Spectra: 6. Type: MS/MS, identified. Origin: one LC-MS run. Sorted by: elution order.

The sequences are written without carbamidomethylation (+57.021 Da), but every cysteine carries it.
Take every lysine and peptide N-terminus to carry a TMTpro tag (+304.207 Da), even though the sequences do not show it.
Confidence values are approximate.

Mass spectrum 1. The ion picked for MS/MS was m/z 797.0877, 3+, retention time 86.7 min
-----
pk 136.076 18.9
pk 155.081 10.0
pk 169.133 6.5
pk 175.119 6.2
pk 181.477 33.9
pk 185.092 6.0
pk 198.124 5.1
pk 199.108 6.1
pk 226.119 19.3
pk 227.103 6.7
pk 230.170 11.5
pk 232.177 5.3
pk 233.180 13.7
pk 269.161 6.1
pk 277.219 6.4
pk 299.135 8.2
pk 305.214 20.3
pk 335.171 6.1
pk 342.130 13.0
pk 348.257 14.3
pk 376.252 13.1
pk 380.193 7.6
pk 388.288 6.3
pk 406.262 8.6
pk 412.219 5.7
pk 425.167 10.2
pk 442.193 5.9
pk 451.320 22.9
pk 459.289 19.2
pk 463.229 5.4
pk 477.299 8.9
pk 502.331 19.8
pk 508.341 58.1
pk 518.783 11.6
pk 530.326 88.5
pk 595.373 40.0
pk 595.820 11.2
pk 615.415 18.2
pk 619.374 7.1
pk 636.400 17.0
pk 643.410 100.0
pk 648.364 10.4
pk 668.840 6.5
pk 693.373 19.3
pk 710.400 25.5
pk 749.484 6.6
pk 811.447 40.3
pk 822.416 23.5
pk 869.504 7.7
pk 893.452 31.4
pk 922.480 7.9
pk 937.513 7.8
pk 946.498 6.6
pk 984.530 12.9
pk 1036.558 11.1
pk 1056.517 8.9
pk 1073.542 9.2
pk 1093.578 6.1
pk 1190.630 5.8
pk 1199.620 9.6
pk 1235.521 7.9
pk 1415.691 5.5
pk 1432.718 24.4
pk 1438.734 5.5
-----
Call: PGALPEDTNPGPQTDSGK, secure, 99%
Precursor mass error: -0.2 ppm
Bond coverage: 13 of 17
Marked peaks: internal PG (155.081); internal PQ-CO (198.124); internal PE-CO (199.108); internal PQ (226.119); internal PE (227.103); cleaved tag (305.214); internal PED (342.130); internal PGPQ (380.193); internal PQTD (442.193); y1 (451.320); b2 (459.289); a3 (502.331); y2 (508.341); y7²⁺ (518.783); b3 (530.326); y3 (595.373); y9²⁺ (595.820); a4 (615.415); b4 (643.410); y4-NH3 (693.373); y4 (710.400); y5 (811.447); b6 (869.504); y6-NH3 (922.480); b7 (984.530); y7 (1036.558); y8 (1093.578); y9 (1190.630); b9 (1199.620)

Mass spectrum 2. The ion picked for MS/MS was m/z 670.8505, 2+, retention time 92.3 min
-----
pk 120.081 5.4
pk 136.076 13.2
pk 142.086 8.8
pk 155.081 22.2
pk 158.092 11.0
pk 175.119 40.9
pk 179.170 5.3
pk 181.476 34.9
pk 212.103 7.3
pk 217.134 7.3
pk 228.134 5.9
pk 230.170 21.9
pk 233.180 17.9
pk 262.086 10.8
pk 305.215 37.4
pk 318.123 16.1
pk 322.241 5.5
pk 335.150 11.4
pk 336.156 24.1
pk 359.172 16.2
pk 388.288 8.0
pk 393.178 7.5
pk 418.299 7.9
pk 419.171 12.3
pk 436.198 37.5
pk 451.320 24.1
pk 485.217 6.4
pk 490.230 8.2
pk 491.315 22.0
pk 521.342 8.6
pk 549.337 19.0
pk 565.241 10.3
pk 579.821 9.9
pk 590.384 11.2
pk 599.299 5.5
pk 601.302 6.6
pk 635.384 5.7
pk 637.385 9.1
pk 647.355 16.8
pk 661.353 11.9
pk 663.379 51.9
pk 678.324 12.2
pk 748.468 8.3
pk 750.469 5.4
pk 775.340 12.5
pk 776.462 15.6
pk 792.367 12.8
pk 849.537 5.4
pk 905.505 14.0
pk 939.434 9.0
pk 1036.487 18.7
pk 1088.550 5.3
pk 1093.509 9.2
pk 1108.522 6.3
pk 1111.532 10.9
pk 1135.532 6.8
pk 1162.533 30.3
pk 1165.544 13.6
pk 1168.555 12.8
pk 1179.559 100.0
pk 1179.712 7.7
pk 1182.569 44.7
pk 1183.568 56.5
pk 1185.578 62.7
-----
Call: PFNLETCR, secure, 99%
Precursor mass error: -1.1 ppm
Bond coverage: 7 of 7
Marked peaks: immonium F (120.081); y1-NH3 (158.092); y1 (175.119); cleaved tag (305.215); y2-NH3 (318.123); y2 (335.150); y3-NH3 (419.171); y3 (436.198); a2 (521.342); b2 (549.337); y4 (565.241); a3 (635.384); b3 (663.379); y5 (678.324); a4 (748.468); y6-NH3 (775.340); b4 (776.462); y6 (792.367); b5 (905.505); y7 (939.434)

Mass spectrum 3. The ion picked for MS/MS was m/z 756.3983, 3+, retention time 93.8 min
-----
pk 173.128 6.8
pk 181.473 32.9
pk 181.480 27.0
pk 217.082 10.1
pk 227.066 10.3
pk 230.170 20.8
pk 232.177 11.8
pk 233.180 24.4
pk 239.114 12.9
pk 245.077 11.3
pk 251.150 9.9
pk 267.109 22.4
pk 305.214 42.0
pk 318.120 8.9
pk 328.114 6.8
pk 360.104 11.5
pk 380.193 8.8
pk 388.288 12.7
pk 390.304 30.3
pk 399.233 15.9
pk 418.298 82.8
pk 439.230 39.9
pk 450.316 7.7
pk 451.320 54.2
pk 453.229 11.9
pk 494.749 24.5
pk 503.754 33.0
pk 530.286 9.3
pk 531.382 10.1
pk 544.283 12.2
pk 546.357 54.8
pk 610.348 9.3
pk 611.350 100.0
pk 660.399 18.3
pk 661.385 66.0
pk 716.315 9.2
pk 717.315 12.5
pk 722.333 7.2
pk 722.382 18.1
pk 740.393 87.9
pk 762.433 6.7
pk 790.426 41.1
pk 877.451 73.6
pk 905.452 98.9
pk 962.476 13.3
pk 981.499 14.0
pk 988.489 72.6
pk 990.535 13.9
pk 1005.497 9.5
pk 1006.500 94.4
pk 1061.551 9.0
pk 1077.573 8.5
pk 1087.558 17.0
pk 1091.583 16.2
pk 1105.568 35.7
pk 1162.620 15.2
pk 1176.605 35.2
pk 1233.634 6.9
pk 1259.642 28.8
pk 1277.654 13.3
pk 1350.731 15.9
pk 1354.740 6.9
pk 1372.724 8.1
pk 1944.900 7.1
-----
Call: LQDEDTVATLHECK, secure, 99%
Precursor mass error: -1.3 ppm
Bond coverage: 13 of 13
Marked peaks: internal DT (217.082); internal DE-H2O (227.066); internal HE-CO (239.114); internal DE (245.077); internal LH (251.150); internal HE (267.109); cleaved tag (305.214); internal DED (360.104); internal LHE (380.193); a1 (390.304); b1 (418.298); y4²⁺ (439.230); y1 (451.320); b2 (546.357); y2 (611.350); b3 (661.385); y3-H2O (722.382); y3 (740.393); a4 (762.433); b4 (790.426); y4 (877.451); b5 (905.452); b6-H2O (988.489); y5 (990.535); b6 (1006.500); a7 (1077.573); b7-H2O (1087.558); y6 (1091.583); b7 (1105.568); y7 (1162.620); b8 (1176.605); b9-H2O (1259.642); b9 (1277.654); b10-H2O (1372.724)

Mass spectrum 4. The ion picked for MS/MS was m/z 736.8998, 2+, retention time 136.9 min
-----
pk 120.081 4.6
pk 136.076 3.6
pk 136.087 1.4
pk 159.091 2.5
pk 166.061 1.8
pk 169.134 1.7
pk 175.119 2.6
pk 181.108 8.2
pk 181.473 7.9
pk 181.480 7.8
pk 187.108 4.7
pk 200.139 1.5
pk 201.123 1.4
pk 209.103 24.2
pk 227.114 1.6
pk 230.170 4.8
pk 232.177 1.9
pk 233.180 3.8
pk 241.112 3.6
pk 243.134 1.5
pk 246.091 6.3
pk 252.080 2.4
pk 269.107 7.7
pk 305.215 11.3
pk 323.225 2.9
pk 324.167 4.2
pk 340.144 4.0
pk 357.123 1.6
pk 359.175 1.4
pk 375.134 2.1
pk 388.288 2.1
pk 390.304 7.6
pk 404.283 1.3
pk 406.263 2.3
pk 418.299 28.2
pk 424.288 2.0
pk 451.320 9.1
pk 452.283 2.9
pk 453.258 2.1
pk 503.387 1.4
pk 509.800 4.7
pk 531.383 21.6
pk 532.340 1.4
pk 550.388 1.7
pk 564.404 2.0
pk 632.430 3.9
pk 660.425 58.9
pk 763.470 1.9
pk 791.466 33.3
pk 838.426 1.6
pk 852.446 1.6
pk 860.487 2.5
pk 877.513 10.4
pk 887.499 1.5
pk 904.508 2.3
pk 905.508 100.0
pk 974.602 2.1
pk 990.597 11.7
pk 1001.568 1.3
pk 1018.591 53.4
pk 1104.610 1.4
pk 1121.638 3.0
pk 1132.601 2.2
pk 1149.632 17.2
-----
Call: LLEMNLMHAP, secure, 99%
Precursor mass error: -0.1 ppm
Bond coverage: 8 of 9
Marked peaks: internal HA-CO (181.108); y2 (187.108); internal HA (209.103); internal MH-CO (241.112); internal LE (243.134); internal MN (246.091); internal MH (269.107); cleaved tag (305.215); y3 (324.167); internal MHA (340.144); internal EMN-H2O (357.123); internal MNL (359.175); internal EMN (375.134); a1 (390.304); b1 (418.299); a2 (503.387); b2 (531.383); a3 (632.430); b3 (660.425); a4 (763.470); b4 (791.466); a5 (877.513); b5-H2O (887.499); b5 (905.508); a6 (990.597); b6-NH3 (1001.568); b6 (1018.591); a7 (1121.638); b7-NH3 (1132.601); b7 (1149.632)

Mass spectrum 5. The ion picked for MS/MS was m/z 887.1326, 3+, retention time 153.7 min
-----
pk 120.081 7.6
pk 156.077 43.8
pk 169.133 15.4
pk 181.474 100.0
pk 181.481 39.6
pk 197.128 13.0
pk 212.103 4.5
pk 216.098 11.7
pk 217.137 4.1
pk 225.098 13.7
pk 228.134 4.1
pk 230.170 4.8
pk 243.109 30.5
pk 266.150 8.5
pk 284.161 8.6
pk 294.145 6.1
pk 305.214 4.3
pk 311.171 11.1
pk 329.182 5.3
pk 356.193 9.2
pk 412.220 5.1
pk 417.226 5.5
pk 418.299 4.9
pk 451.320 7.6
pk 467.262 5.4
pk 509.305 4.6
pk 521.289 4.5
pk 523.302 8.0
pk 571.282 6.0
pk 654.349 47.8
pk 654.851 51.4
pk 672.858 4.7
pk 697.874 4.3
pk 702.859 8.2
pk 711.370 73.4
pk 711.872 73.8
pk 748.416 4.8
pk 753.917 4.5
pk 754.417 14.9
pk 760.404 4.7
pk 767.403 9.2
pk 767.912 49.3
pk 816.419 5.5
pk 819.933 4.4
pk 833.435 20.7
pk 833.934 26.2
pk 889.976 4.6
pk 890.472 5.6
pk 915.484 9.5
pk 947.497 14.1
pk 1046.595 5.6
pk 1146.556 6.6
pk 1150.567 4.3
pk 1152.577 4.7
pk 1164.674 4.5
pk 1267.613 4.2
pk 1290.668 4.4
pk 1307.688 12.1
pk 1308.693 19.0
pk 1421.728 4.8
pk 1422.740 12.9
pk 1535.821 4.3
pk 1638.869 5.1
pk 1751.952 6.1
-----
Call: NREEVIFDNLMLNPVSQLSH, secure, 99%
Precursor mass error: -0.0 ppm
Bond coverage: 11 of 19
Marked peaks: immonium F (120.081); y1 (156.077); y2-H2O (225.098); y2 (243.109); internal PVS-H2O (266.150); internal PVS (284.161); cleaved tag (305.214); internal NPV (311.171); internal SQL (329.182); y3 (356.193); internal PVSQ (412.220); b4²⁺ (417.226); b6²⁺ (523.302); y5 (571.282); b8²⁺ (654.349); b8²⁺+i (654.851); b9-NH3²⁺ (702.859); b9²⁺ (711.370); b9²⁺+i (711.872); y7 (767.403); b10²⁺ (767.912); b4-NH3 (816.419); b4 (833.435); b12²⁺ (889.976); b12²⁺+i (890.472); b5-NH3 (915.484); b8-NH3 (1290.668); b8 (1307.688); b8+i (1308.693); b9 (1421.728)

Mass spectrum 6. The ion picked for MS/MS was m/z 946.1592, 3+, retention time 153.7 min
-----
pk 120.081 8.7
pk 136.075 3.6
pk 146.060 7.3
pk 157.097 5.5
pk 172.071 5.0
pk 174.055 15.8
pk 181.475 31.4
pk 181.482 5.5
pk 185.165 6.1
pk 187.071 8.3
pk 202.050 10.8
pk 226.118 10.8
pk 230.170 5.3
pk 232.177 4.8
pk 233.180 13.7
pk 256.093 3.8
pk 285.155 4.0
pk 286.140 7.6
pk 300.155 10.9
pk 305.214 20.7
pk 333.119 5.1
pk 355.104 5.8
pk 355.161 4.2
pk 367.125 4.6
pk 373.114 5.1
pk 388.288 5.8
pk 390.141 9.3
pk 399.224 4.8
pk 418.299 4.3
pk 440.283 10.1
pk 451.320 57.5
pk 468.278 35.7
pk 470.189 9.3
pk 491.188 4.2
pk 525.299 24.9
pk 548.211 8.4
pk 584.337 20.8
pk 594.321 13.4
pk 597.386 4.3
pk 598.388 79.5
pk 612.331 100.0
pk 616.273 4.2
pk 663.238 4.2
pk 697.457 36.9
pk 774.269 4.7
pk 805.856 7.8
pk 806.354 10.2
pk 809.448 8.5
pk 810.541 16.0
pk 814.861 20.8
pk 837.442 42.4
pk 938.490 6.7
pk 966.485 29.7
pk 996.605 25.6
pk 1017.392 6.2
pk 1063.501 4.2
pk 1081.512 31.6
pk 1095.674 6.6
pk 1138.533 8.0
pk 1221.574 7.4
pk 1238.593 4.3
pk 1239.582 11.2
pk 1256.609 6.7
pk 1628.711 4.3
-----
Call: YGSPQEDGTW(+31.99)NGLVGELVFK, probable, 85%
Precursor mass error: -0.7 ppm
Bond coverage: 15 of 19
Marked peaks: immonium F (120.081); immonium Y (136.075); internal VG (157.097); internal NG (172.071); internal GE (187.071); internal PQ (226.118); internal NGL (285.155); internal VGE (286.140); internal GEL (300.155); cleaved tag (305.214); internal W(+31.99)N (333.119); internal PQE (355.161); internal W(+31.99)NG (390.141); internal LVGE (399.224); a1 (440.283); y1 (451.320); b1 (468.278); internal PQED (470.189); internal GTW(+31.99)N (491.188); b2 (525.299); a3 (584.337); b3-H2O (594.321); y2 (598.388); b3 (612.331); y3 (697.457); a5 (809.448); y4 (810.541); b5 (837.442); a6 (938.490); b6 (966.485); y6 (996.605); b7-H2O (1063.501); b7 (1081.512); y7 (1095.674); b8 (1138.533); b9-H2O (1221.574); b9 (1239.582); b12 (1628.711)

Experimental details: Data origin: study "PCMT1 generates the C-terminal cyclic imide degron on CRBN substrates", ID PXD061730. Organisms in this study: Homo sapiens and Mus musculus. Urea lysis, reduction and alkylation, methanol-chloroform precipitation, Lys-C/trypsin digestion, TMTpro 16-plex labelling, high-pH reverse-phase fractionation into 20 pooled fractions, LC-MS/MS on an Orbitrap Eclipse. Enzymatic digestion was performed using trypsin. Fragmentation was carried out by HCD, with Orbitrap Eclipse as the instrument.